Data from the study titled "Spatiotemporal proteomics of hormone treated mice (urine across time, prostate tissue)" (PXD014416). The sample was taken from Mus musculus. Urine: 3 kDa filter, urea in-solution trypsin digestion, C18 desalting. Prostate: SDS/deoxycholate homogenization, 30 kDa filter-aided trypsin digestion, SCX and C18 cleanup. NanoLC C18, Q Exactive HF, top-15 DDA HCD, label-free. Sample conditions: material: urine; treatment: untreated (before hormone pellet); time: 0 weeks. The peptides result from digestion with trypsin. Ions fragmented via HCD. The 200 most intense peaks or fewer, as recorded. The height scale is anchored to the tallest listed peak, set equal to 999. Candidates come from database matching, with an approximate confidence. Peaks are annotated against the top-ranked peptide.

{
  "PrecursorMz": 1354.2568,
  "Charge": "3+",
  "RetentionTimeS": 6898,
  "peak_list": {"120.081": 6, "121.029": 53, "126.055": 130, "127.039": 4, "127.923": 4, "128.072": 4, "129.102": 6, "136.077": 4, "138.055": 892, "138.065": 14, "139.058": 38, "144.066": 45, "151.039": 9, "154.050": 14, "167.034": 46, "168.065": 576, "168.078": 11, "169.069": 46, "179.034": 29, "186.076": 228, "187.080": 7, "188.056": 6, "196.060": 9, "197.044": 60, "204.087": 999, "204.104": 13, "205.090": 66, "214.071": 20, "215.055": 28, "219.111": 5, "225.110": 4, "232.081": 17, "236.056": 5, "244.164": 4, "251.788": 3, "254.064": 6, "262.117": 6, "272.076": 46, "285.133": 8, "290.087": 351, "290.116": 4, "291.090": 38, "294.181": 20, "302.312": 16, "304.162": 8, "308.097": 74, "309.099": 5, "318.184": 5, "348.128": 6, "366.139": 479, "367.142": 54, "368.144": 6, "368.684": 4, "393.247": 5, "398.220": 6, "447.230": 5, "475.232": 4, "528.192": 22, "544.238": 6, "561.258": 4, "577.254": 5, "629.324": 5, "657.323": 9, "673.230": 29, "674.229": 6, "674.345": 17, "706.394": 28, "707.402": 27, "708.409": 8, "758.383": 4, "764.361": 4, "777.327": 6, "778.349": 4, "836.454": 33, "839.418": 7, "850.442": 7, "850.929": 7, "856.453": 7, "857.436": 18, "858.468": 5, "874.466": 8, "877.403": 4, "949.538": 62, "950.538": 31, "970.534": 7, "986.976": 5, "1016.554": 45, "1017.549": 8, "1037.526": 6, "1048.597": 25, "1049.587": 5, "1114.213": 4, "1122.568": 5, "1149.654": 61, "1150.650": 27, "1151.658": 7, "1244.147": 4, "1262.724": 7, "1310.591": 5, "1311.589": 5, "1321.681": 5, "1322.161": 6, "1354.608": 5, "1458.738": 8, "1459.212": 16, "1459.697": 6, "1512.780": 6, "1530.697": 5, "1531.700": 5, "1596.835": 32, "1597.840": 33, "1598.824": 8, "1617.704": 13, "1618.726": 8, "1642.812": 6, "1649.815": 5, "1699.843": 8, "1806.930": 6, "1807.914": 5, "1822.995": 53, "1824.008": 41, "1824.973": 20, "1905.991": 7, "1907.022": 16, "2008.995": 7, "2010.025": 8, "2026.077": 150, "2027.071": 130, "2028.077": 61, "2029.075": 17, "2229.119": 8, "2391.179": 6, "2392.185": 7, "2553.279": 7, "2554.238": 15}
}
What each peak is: [(294.181, "y2 +FK"), (836.454, "y7"), (949.538, "y8 +L"), (1048.597, "y9 +V"), (1149.654, "y10 +T"), (674.345, "b6"), (129.102, "y1-H2O"), (857.436, "b8-NH3"), (138.055, "oxonium HexNAc fragment"), (144.066, "oxonium HexNAc fragment"), (168.065, "oxonium HexNAc-2H2O"), (186.076, "oxonium HexNAc-H2O"), (204.087, "oxonium HexNAc"), (290.087, "oxonium NeuGc-H2O"), (308.097, "oxonium NeuGc"), (366.139, "oxonium HexHexNAc"), (528.192, "oxonium Hex2HexNAc"), (1822.995, "Y0"), (2026.077, "Y1"), (139.058, "oxonium HexNAc fragment 13C"), (169.069, "oxonium HexNAc-2H2O 13C"), (187.080, "oxonium HexNAc-H2O 13C"), (205.090, "oxonium HexNAc 13C"), (291.090, "oxonium NeuGc-H2O 13C"), (309.099, "oxonium NeuGc 13C"), (367.142, "oxonium HexHexNAc 13C"), (368.144, "oxonium HexHexNAc 13C2"), (950.538, "y8 13C"), (1150.650, "y10 13C"), (1151.658, "y10 13C2"), (1824.008, "Y0 13C"), (2027.071, "Y1 13C"), (2028.077, "Y1 13C2"), (2029.075, "Y1 13C3")]
Best hit: AFVEN(HexNAc4Hex5NeuGc2)ITVLENSLVFK isolated at M+1
Certainty: 90%
Other candidates: none
Chemical formula: C169H271N25O88
Matched intensity: 79%
Bond coverage: 5 of 15
Precursor neutral mass: 4059.749 Da (M+1 peak)